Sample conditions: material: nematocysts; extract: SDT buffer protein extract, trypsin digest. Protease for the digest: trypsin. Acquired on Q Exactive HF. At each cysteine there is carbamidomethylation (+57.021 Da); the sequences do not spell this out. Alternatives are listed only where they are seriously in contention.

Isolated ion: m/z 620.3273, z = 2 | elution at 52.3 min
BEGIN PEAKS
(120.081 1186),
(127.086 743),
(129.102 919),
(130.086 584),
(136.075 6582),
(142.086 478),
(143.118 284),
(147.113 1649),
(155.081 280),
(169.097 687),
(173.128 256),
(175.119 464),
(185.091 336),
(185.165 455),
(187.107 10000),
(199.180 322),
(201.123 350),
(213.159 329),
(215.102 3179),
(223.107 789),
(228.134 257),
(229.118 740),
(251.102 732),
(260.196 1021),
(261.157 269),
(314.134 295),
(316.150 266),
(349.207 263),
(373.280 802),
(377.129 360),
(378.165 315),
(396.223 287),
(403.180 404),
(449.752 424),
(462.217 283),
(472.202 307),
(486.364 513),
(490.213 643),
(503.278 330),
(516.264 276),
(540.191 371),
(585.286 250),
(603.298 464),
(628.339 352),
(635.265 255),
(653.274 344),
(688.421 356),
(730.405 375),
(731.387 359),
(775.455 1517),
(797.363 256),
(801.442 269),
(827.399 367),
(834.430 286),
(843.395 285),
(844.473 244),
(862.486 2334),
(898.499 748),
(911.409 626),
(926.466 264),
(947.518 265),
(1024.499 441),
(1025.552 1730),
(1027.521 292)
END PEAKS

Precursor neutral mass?
The neutral mass is 1238.640 Da, from (m/z − 1.00728) × 2.

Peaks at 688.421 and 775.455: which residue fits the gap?
With a residue mass of 87.032, serine (S) matches the gap of 87.034.

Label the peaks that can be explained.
{"147.113": "y1", "260.196": "y2", "373.280": "y3", "486.364": "y4", "688.421": "y6", "775.455": "y7", "862.486": "y8", "1025.552": "y9", "215.102": "b2", "378.165": "b3", "129.102": "y1-H2O", "130.086": "y1-NH3", "844.473": "y8-H2O", "187.107": "a2", "223.107": "int. YS-CO", "251.102": "int. YS", "316.150": "int. SDI", "377.129": "int. SSSD", "403.180": "int. SSDI", "136.075": "immonium Y"}

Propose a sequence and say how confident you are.
DVYSSSDIILK [99%]
Probably co-isolated: IDIPAGAVLENK (2+), giving b2 229.118, y2 261.157, y4 503.278, y7 730.405, y8 801.442, y9 898.499